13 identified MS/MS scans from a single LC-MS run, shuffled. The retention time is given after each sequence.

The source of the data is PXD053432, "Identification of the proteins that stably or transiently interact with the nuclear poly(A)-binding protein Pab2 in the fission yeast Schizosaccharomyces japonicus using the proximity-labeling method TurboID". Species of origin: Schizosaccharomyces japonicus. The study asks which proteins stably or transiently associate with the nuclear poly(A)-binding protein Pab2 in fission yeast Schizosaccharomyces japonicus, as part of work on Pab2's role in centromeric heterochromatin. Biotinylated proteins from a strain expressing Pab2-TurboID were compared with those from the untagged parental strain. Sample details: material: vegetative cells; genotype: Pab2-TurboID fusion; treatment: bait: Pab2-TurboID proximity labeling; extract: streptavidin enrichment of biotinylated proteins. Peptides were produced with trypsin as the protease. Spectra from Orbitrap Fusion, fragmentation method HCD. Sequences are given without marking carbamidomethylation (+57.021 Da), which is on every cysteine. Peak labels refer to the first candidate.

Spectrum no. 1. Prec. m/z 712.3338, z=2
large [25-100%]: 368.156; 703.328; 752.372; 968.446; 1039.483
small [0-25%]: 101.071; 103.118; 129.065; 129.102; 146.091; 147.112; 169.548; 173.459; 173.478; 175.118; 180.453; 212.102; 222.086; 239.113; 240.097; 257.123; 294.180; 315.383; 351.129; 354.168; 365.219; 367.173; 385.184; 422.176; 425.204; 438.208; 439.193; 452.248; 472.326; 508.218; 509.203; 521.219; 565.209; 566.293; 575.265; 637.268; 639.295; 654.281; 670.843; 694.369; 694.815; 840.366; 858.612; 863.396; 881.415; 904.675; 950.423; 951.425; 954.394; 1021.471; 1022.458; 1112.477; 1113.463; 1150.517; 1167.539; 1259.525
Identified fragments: a1 at 101.071, y1-H2O at 129.102, y1 at 147.112, b2-H2O at 239.113, b2-NH3 at 240.097, b2 at 257.123, y2 at 294.180, y3 at 365.219, b3-H2O at 367.173, b3-NH3 at 368.156, b3 at 385.184, b4-H2O at 438.208, b4-NH3 at 439.193, y4 at 452.248, y5 at 566.293, y10-H2O²⁺ at 575.265, y11-H2O²⁺ at 639.295, b6-H2O at 654.281, precursor-H2O²⁺ at 703.328, y6 at 752.372, b7-H2O at 840.366, y7-H2O at 863.396, y7 at 881.415, y8-H2O at 950.423, y8-NH3 at 951.425, b8-H2O at 954.394, y8 at 968.446, y9-H2O at 1021.471, y9-NH3 at 1022.458, y9 at 1039.483, b10-H2O at 1112.477, b10-NH3 at 1113.463, y10-NH3 at 1150.517, y10 at 1167.539, b11-H2O at 1259.525
Interpretation: QQQASEWNSAFK (99%)
RT: 33.3 min

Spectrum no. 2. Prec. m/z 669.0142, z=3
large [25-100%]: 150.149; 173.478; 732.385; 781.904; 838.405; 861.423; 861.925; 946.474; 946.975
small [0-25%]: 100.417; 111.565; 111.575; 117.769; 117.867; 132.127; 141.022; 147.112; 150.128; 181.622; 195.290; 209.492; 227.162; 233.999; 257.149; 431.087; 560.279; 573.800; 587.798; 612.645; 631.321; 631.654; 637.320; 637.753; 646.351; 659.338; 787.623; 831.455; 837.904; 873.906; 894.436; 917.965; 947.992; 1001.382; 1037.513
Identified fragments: y1 at 147.112, b10²⁺ at 587.798, y17³⁺ at 631.321, y17³⁺+i at 631.654, b11²⁺ at 637.320, y7 at 732.385, y8 at 831.455, b15²⁺ at 837.904, b15²⁺+i at 838.405, y15²⁺ at 861.423, y15²⁺+i at 861.925, b16²⁺ at 894.436, y16²⁺ at 917.965, y17²⁺ at 946.474, y17²⁺+i at 946.975, b9 at 1037.513
Interpretation: IGICDRPPQHVANSEIAK (99%)
RT: 25.7 min

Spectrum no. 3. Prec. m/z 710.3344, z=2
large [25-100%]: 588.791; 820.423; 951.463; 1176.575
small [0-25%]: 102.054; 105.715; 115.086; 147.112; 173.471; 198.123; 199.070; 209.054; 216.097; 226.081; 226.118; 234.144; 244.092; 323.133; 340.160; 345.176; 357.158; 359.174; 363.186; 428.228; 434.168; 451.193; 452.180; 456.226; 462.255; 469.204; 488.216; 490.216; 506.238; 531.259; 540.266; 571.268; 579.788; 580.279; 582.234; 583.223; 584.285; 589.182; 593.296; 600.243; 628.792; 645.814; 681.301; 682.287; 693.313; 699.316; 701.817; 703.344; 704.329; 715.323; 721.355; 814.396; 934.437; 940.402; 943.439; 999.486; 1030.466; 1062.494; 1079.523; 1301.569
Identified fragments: a1 at 102.054, y1 at 147.112, internal-PQ-CO at 198.123, a2 at 216.097, b2-H2O at 226.081, internal-PQ at 226.118, y2 at 234.144, b2 at 244.092, b3-H2O at 323.133, internal-NPQ at 340.160, y3-H2O at 345.176, internal-PQM at 357.158, internal-QMV at 359.174, y3 at 363.186, b4-H2O at 451.193, b4-NH3 at 452.180, internal-PQMV at 456.226, y4 at 462.255, b4 at 469.204, internal-QMVE at 488.216, internal-MVQM at 490.216, y9-H2O²⁺ at 531.259, y9²⁺ at 540.266, y10-H2O²⁺ at 579.788, y10-NH3²⁺ at 580.279, b5-H2O at 582.234, b5-NH3 at 583.223, internal-PQMVQ at 584.285, y10²⁺ at 588.791, y5 at 593.296, b5 at 600.243, y11²⁺ at 645.814, b6-H2O at 681.301, b6-NH3 at 682.287, b6 at 699.316, precursor-NH3²⁺ at 701.817, y6-H2O at 703.344, y6-NH3 at 704.329, internal-PQMVQM at 715.323, y6 at 721.355, y7 at 820.423, y8-NH3 at 934.437, b8-H2O at 940.402, y8 at 951.463, y9-NH3 at 1062.494, y9 at 1079.523, y10 at 1176.575
Interpretation: ENPQMVQMVESK (99%)
RT: 33.0 min

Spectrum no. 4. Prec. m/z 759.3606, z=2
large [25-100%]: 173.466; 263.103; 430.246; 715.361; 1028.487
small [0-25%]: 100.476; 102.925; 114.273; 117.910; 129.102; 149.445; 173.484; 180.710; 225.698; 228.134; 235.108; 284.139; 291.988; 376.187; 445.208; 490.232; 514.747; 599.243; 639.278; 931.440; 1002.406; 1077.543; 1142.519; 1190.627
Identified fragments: y1-H2O at 129.102, internal-LN at 228.134, a2 at 235.108, b2 at 263.103, internal-PW at 284.139, b3 at 376.187, y3 at 430.246, b4 at 490.232, y9²⁺ at 514.747, y6 at 715.361, y8 at 931.440, y9 at 1028.487
Interpretation: DFLNPSEPGMPWK (99%)
RT: 51.1 min

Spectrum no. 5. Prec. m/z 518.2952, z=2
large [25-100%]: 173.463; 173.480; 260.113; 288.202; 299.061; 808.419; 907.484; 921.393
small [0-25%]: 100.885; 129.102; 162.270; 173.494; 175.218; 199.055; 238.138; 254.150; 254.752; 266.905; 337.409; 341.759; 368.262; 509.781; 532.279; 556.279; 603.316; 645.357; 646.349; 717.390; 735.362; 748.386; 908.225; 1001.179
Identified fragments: y2 at 288.202, precursor-NH3²⁺ at 509.781, y5 at 645.357, b6 at 748.386, y6 at 808.419, y7 at 907.484
Interpretation: KVYIEDLR (99%)
RT: 27.8 min

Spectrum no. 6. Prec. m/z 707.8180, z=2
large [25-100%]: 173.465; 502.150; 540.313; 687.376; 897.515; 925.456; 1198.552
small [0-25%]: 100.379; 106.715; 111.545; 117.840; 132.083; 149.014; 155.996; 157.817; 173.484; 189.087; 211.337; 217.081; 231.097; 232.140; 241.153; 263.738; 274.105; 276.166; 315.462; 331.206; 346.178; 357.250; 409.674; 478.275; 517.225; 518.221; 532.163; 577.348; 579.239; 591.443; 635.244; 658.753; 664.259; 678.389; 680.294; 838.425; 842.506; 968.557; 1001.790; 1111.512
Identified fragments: a2 at 189.087, b2 at 217.081, y2 at 232.140, internal-ESG at 274.105, y3 at 331.206, y4 at 478.275, y5 at 577.348, y6 at 678.389, y7 at 838.425, y8 at 925.456, y10 at 1111.512, y11 at 1198.552
Interpretation: SESGESCTVFVGR (99%)
RT: 26.5 min

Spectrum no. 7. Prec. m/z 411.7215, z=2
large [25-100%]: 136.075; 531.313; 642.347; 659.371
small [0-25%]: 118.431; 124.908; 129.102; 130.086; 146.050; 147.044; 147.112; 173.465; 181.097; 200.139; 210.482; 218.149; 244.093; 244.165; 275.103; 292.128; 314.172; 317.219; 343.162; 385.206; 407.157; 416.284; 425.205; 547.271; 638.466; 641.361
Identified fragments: y1-H2O at 129.102, y1-NH3 at 130.086, Y immonium at 136.075, y1 at 147.112, y2-H2O at 200.139, y2 at 218.149, internal-QD at 244.093, b2-NH3 at 275.103, b2 at 292.128, internal-DVV at 314.172, y3 at 317.219, internal-QDV at 343.162, internal-DVVA at 385.206, b3 at 407.157, y4 at 416.284, y5 at 531.313, y6-H2O at 641.361, y6-NH3 at 642.347, y6 at 659.371
Interpretation: YQDVVAK (99%)
RT: 15.2 min

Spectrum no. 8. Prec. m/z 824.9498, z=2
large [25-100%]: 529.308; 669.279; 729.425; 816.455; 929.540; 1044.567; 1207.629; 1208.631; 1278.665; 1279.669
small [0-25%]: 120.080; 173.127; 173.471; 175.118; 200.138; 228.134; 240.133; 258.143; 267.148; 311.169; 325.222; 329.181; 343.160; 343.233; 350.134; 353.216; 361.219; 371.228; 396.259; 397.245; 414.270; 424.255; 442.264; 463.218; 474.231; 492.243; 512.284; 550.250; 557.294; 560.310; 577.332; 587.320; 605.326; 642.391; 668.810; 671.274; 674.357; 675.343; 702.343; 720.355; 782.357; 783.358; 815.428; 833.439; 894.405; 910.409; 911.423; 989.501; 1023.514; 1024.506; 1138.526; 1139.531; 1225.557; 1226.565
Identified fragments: y1 at 175.118, b3-H2O at 240.133, b3 at 258.143, internal-GSLA at 329.181, a4 at 343.233, internal-AYD at 350.134, b4-H2O at 353.216, y3 at 361.219, b4 at 371.228, a5 at 414.270, b5-H2O at 424.255, b5 at 442.264, internal-LAYD at 463.218, y5-NH3 at 512.284, y5 at 529.308, a6 at 577.332, b6-H2O at 587.320, b6 at 605.326, y6 at 642.391, b7-H2O at 702.343, b7 at 720.355, y7 at 729.425, b8-H2O at 815.428, y8 at 816.455, b8 at 833.439, y9 at 929.540, y10 at 1044.567, y11 at 1207.629, y11+i at 1208.631, y12 at 1278.665, y12+i at 1279.669
Interpretation: LGSLAYDISSLPASVR (99%)
RT: 52.3 min

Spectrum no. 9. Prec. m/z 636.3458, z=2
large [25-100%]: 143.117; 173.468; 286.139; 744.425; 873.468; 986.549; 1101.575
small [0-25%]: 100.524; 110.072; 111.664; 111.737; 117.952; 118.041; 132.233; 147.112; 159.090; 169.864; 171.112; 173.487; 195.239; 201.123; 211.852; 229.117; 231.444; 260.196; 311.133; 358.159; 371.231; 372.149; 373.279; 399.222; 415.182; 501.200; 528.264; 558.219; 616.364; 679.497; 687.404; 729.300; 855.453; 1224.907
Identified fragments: a2 at 143.117, y1 at 147.112, b2 at 171.112, internal-ID-CO at 201.123, internal-ID at 229.117, y2 at 260.196, b3 at 286.139, internal-DLE at 358.159, a4 at 371.231, internal-EGAN at 372.149, y3 at 373.279, b4 at 399.222, internal-DLEG at 415.182, b5 at 528.264, y5 at 616.364, y6 at 687.404, y7 at 744.425, y8-H2O at 855.453, y8 at 873.468, y9 at 986.549, y10 at 1101.575
Interpretation: GIDLEGANEILK (99%)
RT: 44.7 min

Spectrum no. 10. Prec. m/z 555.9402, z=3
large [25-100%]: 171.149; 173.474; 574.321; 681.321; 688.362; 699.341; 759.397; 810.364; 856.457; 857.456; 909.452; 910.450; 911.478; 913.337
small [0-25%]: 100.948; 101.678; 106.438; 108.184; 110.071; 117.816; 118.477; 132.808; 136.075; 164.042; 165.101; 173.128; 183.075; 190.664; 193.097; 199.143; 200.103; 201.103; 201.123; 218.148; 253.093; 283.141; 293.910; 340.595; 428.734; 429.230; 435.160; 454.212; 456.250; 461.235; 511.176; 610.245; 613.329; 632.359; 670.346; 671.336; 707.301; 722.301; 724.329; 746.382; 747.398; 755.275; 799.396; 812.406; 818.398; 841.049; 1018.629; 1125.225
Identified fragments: H immonium at 110.071, a2 at 173.128, b2 at 201.123, y2 at 218.148, internal-PAN at 283.141, y8²⁺ at 428.734, b8²⁺ at 454.212, y4 at 461.235, internal-HDEE at 511.176, y5 at 574.321, y6-H2O at 670.346, y6-NH3 at 671.336, b6 at 681.321, y6 at 688.362, y7 at 759.397, b7 at 810.364, y8 at 856.457, y8+i at 857.456
Interpretation: TVVHDEEPANLNEAK (99%)
RT: 21.0 min

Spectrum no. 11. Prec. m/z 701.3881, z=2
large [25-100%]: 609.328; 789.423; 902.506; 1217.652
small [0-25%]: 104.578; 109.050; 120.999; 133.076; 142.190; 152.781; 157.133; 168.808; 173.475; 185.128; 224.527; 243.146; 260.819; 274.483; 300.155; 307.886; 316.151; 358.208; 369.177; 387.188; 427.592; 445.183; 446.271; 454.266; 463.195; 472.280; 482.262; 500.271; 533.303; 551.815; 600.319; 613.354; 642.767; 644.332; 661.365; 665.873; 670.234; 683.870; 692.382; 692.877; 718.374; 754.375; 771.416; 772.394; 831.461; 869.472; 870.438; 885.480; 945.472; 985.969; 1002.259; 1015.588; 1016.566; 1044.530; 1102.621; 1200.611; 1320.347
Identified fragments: a2 at 157.133, b2 at 185.128, internal-NK at 243.146, b3 at 300.155, internal-LDS at 316.151, b4-H2O at 369.177, b4 at 387.188, y4 at 446.271, a5 at 472.280, b5-H2O at 482.262, b5 at 500.271, y5 at 533.303, y10²⁺ at 551.815, y11-H2O²⁺ at 600.319, y11²⁺ at 609.328, b6 at 613.354, y6-NH3 at 644.332, y6 at 661.365, y12²⁺ at 665.873, precursor-H2O²⁺ at 692.382, precursor-NH3²⁺ at 692.877, y7-H2O at 771.416, y7-NH3 at 772.394, y7 at 789.423, b8 at 869.472, y8-NH3 at 885.480, y8 at 902.506, y9 at 1015.588, y10 at 1102.621, y11-NH3 at 1200.611, y11 at 1217.652
Interpretation: ALDSIIQQSGNKK (99%)
RT: 26.4 min

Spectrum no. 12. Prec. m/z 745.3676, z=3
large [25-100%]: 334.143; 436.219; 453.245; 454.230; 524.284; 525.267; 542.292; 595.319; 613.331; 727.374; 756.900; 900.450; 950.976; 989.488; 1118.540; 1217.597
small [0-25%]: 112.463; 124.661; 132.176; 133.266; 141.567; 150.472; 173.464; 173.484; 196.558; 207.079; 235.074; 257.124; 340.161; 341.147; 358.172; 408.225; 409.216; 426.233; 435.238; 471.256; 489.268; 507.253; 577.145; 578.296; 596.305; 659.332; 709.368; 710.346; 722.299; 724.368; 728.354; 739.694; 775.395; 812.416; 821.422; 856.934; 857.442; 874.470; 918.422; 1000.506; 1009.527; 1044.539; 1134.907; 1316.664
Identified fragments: a2 at 207.079, b2 at 235.074, b3 at 334.143, b7 at 722.299, precursor-NH3³⁺ at 739.694, y13²⁺ at 756.900, y6 at 775.395, y14-H2O²⁺ at 812.416, y14²⁺ at 821.422, y15²⁺ at 856.934, y7-NH3 at 857.442, y7 at 874.470, y16²⁺ at 900.450, b9 at 918.422, y17²⁺ at 950.976, y8 at 989.488, y18²⁺ at 1000.506, y9 at 1118.540, y10 at 1217.597, y11 at 1316.664
Interpretation: M(ox)SVTSAEPVVVEDVEDDLKR (99%)
RT: 50.9 min

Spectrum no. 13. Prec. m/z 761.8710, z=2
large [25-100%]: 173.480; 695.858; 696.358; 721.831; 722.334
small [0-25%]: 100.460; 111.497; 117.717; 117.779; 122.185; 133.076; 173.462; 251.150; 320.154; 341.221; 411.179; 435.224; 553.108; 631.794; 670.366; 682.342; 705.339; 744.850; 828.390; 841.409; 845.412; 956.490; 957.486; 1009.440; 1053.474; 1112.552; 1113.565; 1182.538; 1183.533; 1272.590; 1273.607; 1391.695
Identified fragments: b2 at 251.150, y3 at 341.221, b3 at 411.179, y6 at 682.342, y12²⁺ at 705.339, y7-NH3 at 828.390, b7 at 841.409, y7 at 845.412, b9 at 1053.474, y10 at 1112.552, b10 at 1182.538, b10+i at 1183.533, y11 at 1272.590
Interpretation: LHCGPIYPDEPPK (99%)
RT: 26.2 min